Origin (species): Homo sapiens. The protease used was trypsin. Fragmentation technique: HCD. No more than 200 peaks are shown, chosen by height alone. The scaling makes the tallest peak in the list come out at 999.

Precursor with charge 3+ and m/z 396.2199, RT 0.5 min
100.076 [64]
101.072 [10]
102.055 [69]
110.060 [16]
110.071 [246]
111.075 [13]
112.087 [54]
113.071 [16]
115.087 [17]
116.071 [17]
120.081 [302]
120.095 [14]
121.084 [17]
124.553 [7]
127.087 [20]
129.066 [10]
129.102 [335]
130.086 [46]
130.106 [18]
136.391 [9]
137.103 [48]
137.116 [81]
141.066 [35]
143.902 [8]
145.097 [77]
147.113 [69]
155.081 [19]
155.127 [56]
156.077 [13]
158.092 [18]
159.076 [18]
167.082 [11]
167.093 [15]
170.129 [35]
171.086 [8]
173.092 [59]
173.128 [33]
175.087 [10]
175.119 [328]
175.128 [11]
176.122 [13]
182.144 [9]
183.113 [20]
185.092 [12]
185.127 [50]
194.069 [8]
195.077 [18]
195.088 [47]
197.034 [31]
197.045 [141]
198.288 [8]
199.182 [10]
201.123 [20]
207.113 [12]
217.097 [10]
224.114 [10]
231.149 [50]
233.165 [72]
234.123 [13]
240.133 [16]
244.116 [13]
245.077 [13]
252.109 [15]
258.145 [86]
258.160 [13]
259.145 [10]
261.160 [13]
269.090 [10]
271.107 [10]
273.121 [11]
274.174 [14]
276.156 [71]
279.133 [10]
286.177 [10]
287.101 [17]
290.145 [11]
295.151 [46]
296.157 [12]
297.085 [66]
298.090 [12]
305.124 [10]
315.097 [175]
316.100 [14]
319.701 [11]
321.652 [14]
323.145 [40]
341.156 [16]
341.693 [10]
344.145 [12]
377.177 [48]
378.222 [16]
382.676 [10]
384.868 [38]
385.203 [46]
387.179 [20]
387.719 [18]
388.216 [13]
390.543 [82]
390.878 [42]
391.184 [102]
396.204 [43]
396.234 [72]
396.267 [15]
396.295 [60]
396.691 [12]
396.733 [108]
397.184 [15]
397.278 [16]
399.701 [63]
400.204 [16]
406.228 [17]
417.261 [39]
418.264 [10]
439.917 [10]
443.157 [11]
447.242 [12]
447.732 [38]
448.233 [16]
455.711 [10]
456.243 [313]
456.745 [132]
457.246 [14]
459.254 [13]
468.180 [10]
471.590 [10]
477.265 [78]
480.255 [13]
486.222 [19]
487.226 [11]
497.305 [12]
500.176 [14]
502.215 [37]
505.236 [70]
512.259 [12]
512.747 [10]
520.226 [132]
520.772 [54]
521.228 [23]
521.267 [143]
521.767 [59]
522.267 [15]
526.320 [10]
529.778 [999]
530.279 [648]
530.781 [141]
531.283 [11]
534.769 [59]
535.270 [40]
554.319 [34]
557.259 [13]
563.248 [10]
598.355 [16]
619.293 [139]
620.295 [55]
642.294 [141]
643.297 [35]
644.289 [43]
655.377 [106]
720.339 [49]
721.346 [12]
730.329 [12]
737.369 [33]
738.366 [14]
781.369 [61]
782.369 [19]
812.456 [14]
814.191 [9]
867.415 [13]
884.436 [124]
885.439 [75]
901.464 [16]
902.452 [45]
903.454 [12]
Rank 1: KFIRHQSDR
Match confidence: high, 99%
Modified residues: none | Calculated monoisotopic mass: 1185.6367 Da | Explained intensity: 52% | Backbone bonds with an ion: 8 of 8 | Measured neutral mass: 1185.638 Da | Residues the ladder does not order: none
Labelled peaks:
mz,ion
101.07,imm. Q
110.07,imm. H
111.08,imm. H M+1
112.09,imm. R-17
120.08,imm. F
121.08,imm. F M+1
158.09,y1-17
175.12,y1
176.12,y1 M+1
233.17,int(FI-28)
244.12,y4-18^2+
258.16,b2-18
259.15,b2-17
261.16,int(FI)
273.12,y2-17
290.15,y2
321.65,y5^2+
377.18,y3
390.54,precursor-17^3+
390.88,precursor-17^3+ M+1
391.18,y6-17^2+
399.70,y6^2+
400.20,y6^2+ M+1
417.26,int(FIR)
418.26,int(FIR) M+1
447.24,y7-18^2+
447.73,y7-17^2+
448.23,y7-17^2+ M+1
456.24,y7^2+
456.75,y7^2+ M+1
457.25,y7^2+ M+2
468.18,int(HQSD)
487.23,y4-18
505.24,y4
520.77,y8-18^2+
521.27,y8-17^2+
521.77,y8-17^2+ M+1
522.27,y8-17^2+ M+2
529.78,y8^2+
530.28,y8^2+ M+1
530.78,y8^2+ M+2
531.28,y8^2+ M+3
554.32,int(FIRH)
642.29,y5
643.30,y5 M+1
781.37,y6-17
782.37,y6-17 M+1